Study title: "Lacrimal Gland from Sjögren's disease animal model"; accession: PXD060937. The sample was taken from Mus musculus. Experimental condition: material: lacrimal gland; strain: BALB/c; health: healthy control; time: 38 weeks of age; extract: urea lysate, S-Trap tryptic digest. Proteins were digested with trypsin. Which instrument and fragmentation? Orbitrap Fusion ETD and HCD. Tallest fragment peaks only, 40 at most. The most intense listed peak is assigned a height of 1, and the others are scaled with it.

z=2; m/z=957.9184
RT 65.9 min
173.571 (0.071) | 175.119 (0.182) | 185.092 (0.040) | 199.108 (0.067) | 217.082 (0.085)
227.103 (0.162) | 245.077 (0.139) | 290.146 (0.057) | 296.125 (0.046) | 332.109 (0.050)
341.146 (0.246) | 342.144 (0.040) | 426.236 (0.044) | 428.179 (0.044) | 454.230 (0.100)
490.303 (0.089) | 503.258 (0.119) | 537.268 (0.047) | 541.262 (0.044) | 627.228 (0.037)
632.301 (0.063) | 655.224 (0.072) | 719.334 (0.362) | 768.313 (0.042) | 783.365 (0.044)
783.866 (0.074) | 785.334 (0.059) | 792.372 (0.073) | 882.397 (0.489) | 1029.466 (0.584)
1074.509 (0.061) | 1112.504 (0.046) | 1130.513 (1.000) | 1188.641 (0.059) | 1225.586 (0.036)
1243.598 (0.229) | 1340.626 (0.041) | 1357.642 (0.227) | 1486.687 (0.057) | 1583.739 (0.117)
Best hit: DESPENLTFYSENVDR 99%
Modified residues: none
Molecular formula: C81H119N21O33
Calculated monoisotopic mass: 1913.8279 Da
Error: -3.0 ppm
Explained intensity: 90%
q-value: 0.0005
Observed mass: 1913.822 Da
Peptide ends: one end was not made by the enzyme
Peak identities: 175.119 y1, 185.092 int(SP), 199.108 int(PE-CO), 217.082 a2, 227.103 int(PE), 245.077 b2, 290.146 y2, 332.109 b3, 341.146 int(PEN), 428.179 int(SPEN), 454.230 int(PENL), 503.258 y4, 632.301 y5, 655.224 b6-NH3, 719.334 y6, 768.313 b7-NH3, 783.365 y13-H2O++, 783.866 y13-NH3++, 785.334 b7, 792.372 y13++, 882.397 y7, 1029.466 y8, 1112.504 y9-H2O, 1130.513 y9, 1225.586 y10-H2O, 1243.598 y10, 1340.626 y11-NH3, 1357.642 y11, 1486.687 y12, 1583.739 y13